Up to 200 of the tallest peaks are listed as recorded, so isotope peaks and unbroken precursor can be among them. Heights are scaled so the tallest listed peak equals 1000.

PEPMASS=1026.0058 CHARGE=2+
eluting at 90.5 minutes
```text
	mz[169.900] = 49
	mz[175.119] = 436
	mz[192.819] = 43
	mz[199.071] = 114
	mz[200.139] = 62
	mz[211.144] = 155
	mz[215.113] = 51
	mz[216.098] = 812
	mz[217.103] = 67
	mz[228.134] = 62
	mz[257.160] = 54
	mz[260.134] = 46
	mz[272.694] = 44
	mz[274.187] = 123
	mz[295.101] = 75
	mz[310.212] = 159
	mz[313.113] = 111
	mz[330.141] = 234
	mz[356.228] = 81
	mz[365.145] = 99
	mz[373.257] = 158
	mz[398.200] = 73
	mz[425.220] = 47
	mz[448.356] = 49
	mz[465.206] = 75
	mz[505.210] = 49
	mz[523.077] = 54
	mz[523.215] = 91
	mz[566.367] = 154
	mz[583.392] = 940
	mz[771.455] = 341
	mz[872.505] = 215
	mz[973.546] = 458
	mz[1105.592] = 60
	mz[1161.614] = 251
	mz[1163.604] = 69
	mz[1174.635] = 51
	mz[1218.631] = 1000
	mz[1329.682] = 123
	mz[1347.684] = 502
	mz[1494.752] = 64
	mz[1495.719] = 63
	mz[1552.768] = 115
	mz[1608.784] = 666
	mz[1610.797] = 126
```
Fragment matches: 175.119 y1, 199.071 b2-NH3, 200.139 internal-NL-CO, 211.144 internal-PI, 216.098 b2, 217.103 b2 13C, 228.134 internal-NL, 257.160 y2-NH3, 274.187 y2, 310.212 internal-PIV, 313.113 b3-NH3, 330.141 b3, 356.228 y3-NH3, 373.257 y3, 425.220 b4-H2O, 566.367 y5-NH3, 583.392 y5, 771.455 y7, 872.505 y8, 973.546 y9, 1161.614 y11, 1218.631 y12, 1329.682 y13-H2O, 1347.684 y13, 1494.752 y14, 1608.784 y16
Putative peptide: TNNLGGFEGGMTTGMPIVVR (high)
PTMs: none
Error: -0.3 ppm
Matched intensity: 85%

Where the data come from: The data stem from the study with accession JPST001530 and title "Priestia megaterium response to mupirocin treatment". Species of origin: Priestia megaterium NBRC 15308 = ATCC 14581. Conditions of this sample: strain: NBRC 15308 (ATCC 14581). Digestion protease: trypsin. Instrument | Q Exactive.